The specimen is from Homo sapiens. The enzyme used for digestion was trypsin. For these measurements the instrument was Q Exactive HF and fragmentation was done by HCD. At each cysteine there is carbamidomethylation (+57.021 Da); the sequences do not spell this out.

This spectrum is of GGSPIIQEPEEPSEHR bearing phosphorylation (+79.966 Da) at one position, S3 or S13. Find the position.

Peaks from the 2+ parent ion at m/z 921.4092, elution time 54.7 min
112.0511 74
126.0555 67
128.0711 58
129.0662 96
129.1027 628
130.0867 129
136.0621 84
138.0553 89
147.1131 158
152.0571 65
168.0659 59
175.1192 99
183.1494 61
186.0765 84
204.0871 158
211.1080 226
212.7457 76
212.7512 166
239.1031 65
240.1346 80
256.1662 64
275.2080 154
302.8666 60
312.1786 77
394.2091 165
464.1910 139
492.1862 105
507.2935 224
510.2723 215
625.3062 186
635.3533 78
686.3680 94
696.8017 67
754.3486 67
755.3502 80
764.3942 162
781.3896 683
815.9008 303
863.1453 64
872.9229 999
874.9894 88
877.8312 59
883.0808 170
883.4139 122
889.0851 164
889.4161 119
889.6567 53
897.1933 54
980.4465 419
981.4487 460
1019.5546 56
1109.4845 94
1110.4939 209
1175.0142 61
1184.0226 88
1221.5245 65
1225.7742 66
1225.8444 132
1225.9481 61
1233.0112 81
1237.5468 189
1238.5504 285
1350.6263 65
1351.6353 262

Placement on S3 fits y5 at 625.3062, y8 at 980.4465 and y10 at 1237.5468; placement on S13 does not. The modification is on S3: GGS[+79.9663]PIIQEPEEPSEHR.

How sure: almost certain, 99%
Labelled peaks: 175.1192 y1, 312.1786 y2, 394.2091 b5-98, 464.1910 a5, 492.1862 b5, 507.2935 b6-98, 625.3062 y5, 635.3533 b7-98, 754.3486 y6, 764.3942 b8-98, 980.4465 y8, 981.4487 y8 isotope, 1109.4845 y9, 1237.5468 y10, 1238.5504 y10 isotope, 1350.6263 y11